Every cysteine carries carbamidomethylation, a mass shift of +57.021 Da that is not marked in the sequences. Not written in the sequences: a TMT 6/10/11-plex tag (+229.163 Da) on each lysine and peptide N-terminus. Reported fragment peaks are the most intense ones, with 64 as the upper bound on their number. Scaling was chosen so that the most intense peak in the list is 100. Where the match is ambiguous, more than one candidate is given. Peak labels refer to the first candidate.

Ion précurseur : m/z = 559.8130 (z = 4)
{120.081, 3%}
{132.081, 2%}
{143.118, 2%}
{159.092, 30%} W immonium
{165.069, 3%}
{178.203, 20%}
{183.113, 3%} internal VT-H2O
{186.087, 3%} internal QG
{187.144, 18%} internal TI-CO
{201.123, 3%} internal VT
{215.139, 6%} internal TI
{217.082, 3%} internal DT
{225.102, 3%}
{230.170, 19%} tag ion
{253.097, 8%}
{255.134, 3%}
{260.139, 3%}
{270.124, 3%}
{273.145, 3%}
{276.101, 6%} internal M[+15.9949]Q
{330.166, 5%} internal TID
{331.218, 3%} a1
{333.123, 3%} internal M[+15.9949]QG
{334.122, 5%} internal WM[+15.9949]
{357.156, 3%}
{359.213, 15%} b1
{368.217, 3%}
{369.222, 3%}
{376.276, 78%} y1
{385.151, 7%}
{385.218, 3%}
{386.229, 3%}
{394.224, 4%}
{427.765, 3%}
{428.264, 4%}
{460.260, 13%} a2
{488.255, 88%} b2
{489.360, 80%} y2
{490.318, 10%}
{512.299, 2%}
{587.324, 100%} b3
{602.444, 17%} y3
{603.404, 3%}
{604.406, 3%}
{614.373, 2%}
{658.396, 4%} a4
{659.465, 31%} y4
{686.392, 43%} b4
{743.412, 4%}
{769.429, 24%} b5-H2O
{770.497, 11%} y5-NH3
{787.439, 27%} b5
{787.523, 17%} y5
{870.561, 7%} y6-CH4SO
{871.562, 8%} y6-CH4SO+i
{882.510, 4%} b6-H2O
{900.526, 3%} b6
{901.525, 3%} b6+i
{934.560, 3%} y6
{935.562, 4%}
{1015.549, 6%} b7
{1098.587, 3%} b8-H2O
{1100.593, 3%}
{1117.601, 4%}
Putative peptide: EEVVTIDTWM[+15.9949]QGLLK
Match confidence: 95%
Molecular formula: C95[13C]8H168N20[15N]2O30S | Monoisotopic mass: 2235.2227 Da | Bonds covered: 13 of 14 | Residues whose order the peaks leave open: T8-W9

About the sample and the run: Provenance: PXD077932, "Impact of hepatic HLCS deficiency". The sample was obtained from Mus musculus. Sample details: run type: fraction series; material: liver; genotype: Hlcs floxed; time: 24 h fasted; tmt mix: eGFP-injected control and iCre-injected Hlcs liver knockout; fraction: 4. For digestion, trypsin was used. Instrument and fragmentation method: Orbitrap Fusion Lumos, HCD.